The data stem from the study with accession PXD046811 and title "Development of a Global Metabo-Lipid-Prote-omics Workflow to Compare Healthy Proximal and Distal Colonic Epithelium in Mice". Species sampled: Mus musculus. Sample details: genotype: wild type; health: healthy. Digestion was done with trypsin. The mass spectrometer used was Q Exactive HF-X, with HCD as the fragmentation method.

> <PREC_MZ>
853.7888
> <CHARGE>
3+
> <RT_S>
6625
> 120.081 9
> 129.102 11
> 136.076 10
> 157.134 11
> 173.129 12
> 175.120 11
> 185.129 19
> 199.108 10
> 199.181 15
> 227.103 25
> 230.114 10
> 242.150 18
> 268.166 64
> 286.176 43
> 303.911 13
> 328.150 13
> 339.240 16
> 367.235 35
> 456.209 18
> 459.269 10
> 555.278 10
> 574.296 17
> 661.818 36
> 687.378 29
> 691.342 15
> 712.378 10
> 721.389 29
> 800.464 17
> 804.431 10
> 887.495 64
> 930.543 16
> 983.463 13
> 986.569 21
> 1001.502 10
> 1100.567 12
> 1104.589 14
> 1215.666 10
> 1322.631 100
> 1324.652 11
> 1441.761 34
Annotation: {"y1": 175.120, "y4": 459.269, "y5": 574.296, "y6": 687.378, "y7": 800.464, "y8": 887.495, "y9": 986.569, "y11": 1215.666, "y13": 1441.761, "y13^2+": 721.389, "b7": 691.342, "b8": 804.431, "y13-18^2+": 712.378, "b10-18": 1001.502, "b11-18": 1100.567, "internal PET": 328.150, "internal PETQ": 456.209, "internal PETQV": 555.278, "imm(F)": 120.081}
Ranking:
1. TATFAQALQSVPETQVSILDNGLR: strong, 90%
Chemical formula: C111H183N31O38
Theoretical neutral mass: 2558.3340 Da
Share of listed intensity explained: 41%
Bonds covered: 11 of 23
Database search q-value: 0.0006
Protein match: Cytochrome b-c1 complex subunit 1, mitochondrial (Uqcrc1, Q9CZ13)
Protein positions: 35-58
Organism: Mus musculus
Precursor neutral mass: 2558.345 Da
Stretches of unproven order: T1-A7, Q9-V11, P12-E13, T14-Q15, N21-L23